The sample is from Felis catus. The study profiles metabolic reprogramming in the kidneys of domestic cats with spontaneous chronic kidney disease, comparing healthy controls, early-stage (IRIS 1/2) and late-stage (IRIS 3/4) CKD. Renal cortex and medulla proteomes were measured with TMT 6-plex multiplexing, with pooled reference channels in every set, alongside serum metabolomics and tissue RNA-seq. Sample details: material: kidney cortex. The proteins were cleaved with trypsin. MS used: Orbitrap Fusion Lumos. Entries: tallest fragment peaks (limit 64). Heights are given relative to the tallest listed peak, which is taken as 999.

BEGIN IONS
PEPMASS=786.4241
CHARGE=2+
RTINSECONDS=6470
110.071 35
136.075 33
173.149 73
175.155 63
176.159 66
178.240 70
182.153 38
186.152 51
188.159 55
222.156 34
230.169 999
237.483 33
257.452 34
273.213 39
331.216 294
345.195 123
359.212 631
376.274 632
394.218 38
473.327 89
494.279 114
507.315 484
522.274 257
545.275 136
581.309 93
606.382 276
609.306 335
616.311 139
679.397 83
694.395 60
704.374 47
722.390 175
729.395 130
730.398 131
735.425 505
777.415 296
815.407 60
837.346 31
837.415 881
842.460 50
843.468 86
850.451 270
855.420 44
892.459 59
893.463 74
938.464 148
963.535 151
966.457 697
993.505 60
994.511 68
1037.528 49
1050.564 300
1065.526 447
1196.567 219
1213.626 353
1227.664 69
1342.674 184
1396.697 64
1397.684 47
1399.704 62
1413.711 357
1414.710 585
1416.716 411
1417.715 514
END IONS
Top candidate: [+229.1629]-EYSLDEVMK[+229.1629] (confident)
Matched intensity: 67%
Bond coverage: 8 of 8
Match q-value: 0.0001
Organism: Felis catus
Observed mass: 1570.834 Da
Order taken from the database: none
Assignments:
| m/z | ion |
|---|---|
| 136.075 | imm Y |
| 230.169 | whole tag |
| 331.216 | a1 |
| 359.212 | b1 |
| 376.274 | y1 |
| 494.279 | a2 |
| 507.315 | y2 |
| 522.274 | b2 |
| 581.309 | a3 |
| 606.382 | y3 |
| 609.306 | b3 |
| 694.395 | a4 |
| 704.374 | b4-H2O |
| 722.390 | b4 |
| 735.425 | y4 |
| 777.415 | p-H2O++ |
| 837.415 | b5 |
| 850.451 | y5 |
| 938.464 | a6 |
| 963.535 | y6 |
| 966.457 | b6 |
| 1037.528 | a7 |
| 1050.564 | y7 |
| 1065.526 | b7 |
| 1196.567 | b8 |
| 1213.626 | y8 |